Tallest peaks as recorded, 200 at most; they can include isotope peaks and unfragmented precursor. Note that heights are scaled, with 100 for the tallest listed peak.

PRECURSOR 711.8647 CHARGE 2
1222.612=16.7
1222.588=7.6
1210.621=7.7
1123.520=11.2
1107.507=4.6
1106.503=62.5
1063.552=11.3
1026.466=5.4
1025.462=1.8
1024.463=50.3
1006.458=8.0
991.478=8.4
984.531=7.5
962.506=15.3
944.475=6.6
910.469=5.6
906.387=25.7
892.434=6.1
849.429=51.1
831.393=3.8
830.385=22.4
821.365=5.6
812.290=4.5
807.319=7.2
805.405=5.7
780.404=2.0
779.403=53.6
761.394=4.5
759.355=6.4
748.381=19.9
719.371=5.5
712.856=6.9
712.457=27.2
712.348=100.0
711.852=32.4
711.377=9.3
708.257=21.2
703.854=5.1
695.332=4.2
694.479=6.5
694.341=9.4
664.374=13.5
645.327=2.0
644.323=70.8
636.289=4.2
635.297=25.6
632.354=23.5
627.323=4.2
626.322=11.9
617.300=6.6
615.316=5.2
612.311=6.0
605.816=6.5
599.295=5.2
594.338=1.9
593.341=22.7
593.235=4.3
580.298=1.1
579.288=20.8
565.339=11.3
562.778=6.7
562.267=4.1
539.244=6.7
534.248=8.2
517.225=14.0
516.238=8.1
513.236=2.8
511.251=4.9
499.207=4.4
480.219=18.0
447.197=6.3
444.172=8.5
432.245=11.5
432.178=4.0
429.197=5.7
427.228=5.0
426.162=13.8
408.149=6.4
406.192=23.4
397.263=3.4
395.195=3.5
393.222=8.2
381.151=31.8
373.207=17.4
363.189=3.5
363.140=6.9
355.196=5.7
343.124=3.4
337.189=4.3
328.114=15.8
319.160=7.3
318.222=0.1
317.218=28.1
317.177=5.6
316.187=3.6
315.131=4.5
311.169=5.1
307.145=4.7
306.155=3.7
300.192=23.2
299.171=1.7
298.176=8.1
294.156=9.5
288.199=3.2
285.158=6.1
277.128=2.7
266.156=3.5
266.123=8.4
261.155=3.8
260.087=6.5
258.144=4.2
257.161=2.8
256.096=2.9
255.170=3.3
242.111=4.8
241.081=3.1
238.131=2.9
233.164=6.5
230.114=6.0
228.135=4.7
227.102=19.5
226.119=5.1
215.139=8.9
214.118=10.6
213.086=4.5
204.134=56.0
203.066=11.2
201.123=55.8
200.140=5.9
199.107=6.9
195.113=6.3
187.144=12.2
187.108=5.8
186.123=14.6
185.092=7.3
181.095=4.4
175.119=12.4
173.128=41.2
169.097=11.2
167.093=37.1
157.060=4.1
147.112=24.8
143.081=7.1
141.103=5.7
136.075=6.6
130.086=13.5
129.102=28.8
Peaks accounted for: y1-H2O (129.102), y1-NH3 (130.086), y1 (147.112), a2 (173.128), internal-DP-CO (185.092), y2-H2O (186.123), y2-NH3 (187.108), b2 (201.123), y2 (204.134), internal-DP (213.086), internal-H(+57.02)A-CO (238.131), internal-H(+57.02)A (266.123), internal-VH(+57.02) (294.156), b3 (300.192), y3 (317.218), y3 13C (318.222), internal-DPD (328.114), internal-H(+57.02)AD (381.151), internal-VVH(+57.02) (393.222), y4 (432.245), internal-VH(+57.02)AD (480.219), y10++ (562.267), b5 (593.341), y6-H2O (626.322), y6-H2O 13C (627.323), y6 (644.323), y6 13C (645.327), b6 (664.374), y7 (759.355), b7-H2O (761.394), b7 (779.403), b7 13C (780.404), y8 (830.385), y8 13C (831.393), b9 (991.478), y9-H2O (1006.458), y9 (1024.463), y9 13C (1025.462), b10 (1106.503), b10 13C (1107.507), y10 (1123.520), y11 (1222.612)
Best match: TVVVH(+57.02)ADPDDLGK, 90%
Elemental formula: C61H99N17O22
Mass error: -0.1 ppm
Matched intensity: 44%
Bond coverage: 10 of 12
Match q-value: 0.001
From protein: Superoxide dismutase copper/zinc binding domain-containing protein (g.35013, A0A1B6FBH4)
Neutral mass: 1421.715 Da
Residues whose order the peaks leave open: T1-V2, P8-D9

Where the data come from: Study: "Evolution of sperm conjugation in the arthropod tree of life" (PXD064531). Experimental condition: organism: Cuerna striata; material: spermatostyles (pooled from several males); extract: SDS-PAGE gel slice, in-gel tryptic digest; fraction: gel slice 4. Protease for the digest: trypsin. These spectra were measured on Orbitrap Fusion Lumos.